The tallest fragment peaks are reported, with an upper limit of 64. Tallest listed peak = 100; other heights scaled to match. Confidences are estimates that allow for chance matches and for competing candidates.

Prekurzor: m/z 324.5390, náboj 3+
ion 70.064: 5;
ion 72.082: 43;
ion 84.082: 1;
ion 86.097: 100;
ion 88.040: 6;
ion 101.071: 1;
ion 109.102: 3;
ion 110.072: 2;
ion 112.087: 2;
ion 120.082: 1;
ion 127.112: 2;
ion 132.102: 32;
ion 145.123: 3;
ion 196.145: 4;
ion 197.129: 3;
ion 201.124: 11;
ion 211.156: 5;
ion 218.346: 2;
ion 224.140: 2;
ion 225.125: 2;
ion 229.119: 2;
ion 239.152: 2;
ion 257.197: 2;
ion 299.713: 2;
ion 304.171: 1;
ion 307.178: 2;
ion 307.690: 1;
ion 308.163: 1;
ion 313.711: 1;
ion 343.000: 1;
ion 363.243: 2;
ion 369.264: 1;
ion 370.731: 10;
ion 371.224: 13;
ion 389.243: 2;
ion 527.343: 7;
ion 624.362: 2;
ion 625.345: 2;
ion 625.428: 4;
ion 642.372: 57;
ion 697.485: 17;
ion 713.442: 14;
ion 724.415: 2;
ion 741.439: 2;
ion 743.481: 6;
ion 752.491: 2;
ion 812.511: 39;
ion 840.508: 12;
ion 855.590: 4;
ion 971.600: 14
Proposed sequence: DLRTRVVL
Est. probability: 0.98
PTMs: none
Elemental formula: C42H78N14O12
Precursor mass error: +2.9 ppm
Explained intensity: 79%
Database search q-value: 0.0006
Taxon: Homo sapiens
Fragment ions: immonium V = 72.08, immonium L/I = 86.10, a1+ = 88.04, immonium R-NH3 = 112.09, y1+ = 132.10, a2+ = 201.12, b2+ = 229.12, y6-H2O++ = 363.24, b6++ = 371.22, int LRTR = 527.34, b5-H2O+ = 624.36, b5-NH3+ = 625.35, b5+ = 642.37, a6+ = 713.44, b6-NH3+ = 724.42, b6+ = 741.44, a7+ = 812.51, b7+ = 840.51, precursor+ = 971.60

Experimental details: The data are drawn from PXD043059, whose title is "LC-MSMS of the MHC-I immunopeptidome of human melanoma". Sample origin: Homo sapiens. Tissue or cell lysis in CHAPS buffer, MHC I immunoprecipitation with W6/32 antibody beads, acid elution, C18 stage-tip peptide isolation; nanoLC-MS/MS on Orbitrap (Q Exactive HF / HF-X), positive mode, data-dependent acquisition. Sample conditions: extract: MHC class I immunoprecipitated peptides. The experiment did not involve protease digestion of the sample.